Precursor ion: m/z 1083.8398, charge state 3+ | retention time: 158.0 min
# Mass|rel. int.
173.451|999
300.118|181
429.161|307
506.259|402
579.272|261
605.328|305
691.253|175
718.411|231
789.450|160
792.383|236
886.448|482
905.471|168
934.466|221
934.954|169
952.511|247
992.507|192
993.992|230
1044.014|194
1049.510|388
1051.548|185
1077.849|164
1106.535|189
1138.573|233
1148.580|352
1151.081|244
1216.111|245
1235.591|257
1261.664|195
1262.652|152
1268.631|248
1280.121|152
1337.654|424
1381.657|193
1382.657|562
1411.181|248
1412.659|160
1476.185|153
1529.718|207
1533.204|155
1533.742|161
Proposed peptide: SPDEFDEETLTTINKFFENSLNVSETSR
Reliability: 0.99
Also possible: none found
Chemical formula: C140H213N35O54 | Calculated mass: 3248.4997 Da | Error: -0.7 ppm | Explained intensity: 48% | Cleavages seen: 16 of 27 | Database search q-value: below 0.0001 | Organism: [Clostridium] asparagiforme | Measured neutral mass: 3248.498 Da | Order not shown by the fragments: S1-P2, T9-L10, T11-I13, N14-K15, N22-V23, S24-R28
Peaks accounted for: 300.118 is b3 | 429.161 is b4 | 579.272 is y5 | 691.253 is b6 | 792.383 is y7 | 886.448 is y15²⁺ | 905.471 is y8 | 934.466 is y16-NH3²⁺ | 992.507 is y9 | 1044.014 is y18²⁺ | 1077.849 is precursor-H2O³⁺ | 1106.535 is y10 | 1151.081 is y20²⁺ | 1235.591 is y11 | 1280.121 is y22²⁺ | 1337.654 is y23²⁺ | 1382.657 is y12 | 1411.181 is y24²⁺ | 1529.718 is y13 | 1533.204 is y26²⁺
Probably co-isolated: KADDLTELYVIDYTNLNESDFALVNTSGK, 3+, precursor 1083.53. Ions: 506.259 is y5 | 605.328 is y6 | 718.411 is y7 | 789.450 is y8 | 1049.510 is b9 | 1138.573 is y11 | 1148.580 is b10 | 1261.664 is b11 | 1381.657 is y13

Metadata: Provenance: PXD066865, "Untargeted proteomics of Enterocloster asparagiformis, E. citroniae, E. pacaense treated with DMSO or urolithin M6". Sample details: material: cell lysate; treatment: vehicle (DMSO); time: 4 h. Enzyme: trypsin. Data acquired on Orbitrap Fusion.